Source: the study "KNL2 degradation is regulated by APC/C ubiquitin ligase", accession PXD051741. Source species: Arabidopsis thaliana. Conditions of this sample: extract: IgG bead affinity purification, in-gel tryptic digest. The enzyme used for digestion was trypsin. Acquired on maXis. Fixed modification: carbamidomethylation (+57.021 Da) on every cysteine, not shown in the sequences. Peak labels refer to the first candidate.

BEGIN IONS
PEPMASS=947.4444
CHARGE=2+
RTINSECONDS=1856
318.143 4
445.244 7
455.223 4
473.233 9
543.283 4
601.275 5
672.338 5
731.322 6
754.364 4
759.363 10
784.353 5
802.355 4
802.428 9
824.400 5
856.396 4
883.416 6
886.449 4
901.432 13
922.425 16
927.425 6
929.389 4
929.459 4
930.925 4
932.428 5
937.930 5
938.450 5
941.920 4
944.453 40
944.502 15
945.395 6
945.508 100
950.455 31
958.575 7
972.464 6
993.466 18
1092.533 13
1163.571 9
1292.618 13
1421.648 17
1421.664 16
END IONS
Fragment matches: 543.28 is y(5); 672.34 is y(6); 759.36 is y(7); 922.43 is y(8); 993.47 is y(9); 1092.53 is y(10); 1163.57 is y(11); 1292.62 is y(12); 1421.65 is y(13); 473.23 is b(5); 731.32 is b(7); 802.36 is b(8); 901.43 is b(9); 972.46 is b(10); 455.22 is b(5)-H2O; 784.35 is b(8)-H2O; 883.42 is b(9)-H2O; 445.24 is a(5); 938.45 is parent-H2O^2
Interpretation: TSANVEEAVAYSEHSATK
Est. probability: 99%
Modifications: none | Molecular formula: C79H124N22O32 | Calculated mass: 1892.8752 Da | Share of listed intensity explained: 37% | Backbone bonds with an ion: 9 of 17 | Peptide ends: one end was not made by the enzyme | Order not shown by the fragments: T1-V5, H14-K18